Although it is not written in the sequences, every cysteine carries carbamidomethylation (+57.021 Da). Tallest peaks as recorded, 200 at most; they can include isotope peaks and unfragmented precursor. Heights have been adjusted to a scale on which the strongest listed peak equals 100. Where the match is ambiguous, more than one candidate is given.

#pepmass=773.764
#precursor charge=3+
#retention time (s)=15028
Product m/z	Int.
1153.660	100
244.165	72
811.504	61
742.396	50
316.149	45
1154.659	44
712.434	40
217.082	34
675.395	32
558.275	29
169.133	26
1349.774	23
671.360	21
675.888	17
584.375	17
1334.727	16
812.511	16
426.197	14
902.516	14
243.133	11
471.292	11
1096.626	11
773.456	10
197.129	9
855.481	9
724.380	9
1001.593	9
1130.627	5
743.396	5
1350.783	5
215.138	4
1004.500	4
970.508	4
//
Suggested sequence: TDVLELAIDPVGGDIVQLNLPK
Reliability: almost certain
Other candidates: n/a
PTMs: none
Explained intensity: 90%
Bonds covered: 14 of 21
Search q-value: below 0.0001
Taxon: Pseudomonas putida
Measured neutral mass: 2318.270 Da
Labelled peaks: 244.165 = y2, 471.292 = y4, 584.375 = y5, 712.434 = y6, 811.504 = y7, 1096.626 = y10, 1153.660 = y11, 1349.774 = y13, 675.395 = y13^2+, 217.082 = b2, 316.149 = b3, 558.275 = b5, 671.360 = b6, 742.396 = b7, 855.481 = b8, 970.508 = b9, 724.380 = b7-H2O, 169.133 = PV-CO internal, 197.129 = PV internal, 215.138 = LE-CO internal, 243.133 = LE internal, 426.197 = PVGGD internal, 743.396 = b7 M+1, 812.511 = y7 M+1, 1154.659 = y11 M+1, 1350.783 = y13 M+1

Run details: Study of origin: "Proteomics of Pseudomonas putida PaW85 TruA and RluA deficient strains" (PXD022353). Species of origin: Pseudomonas putida KT2440. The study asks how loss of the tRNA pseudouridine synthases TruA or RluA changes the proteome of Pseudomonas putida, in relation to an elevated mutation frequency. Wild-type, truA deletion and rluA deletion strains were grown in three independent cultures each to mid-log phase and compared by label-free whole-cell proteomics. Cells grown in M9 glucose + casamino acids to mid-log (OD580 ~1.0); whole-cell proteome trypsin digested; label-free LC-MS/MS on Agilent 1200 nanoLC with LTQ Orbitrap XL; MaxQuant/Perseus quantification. The sample: strain: PaW85 (KT2440 isogenic); material: whole cells; genotype: wild type; medium: M9 glucose + casamino acids; time: mid-log phase. Enzyme used for proteolysis: trypsin. Tandem mass spectra were obtained on LTQ Orbitrap XL.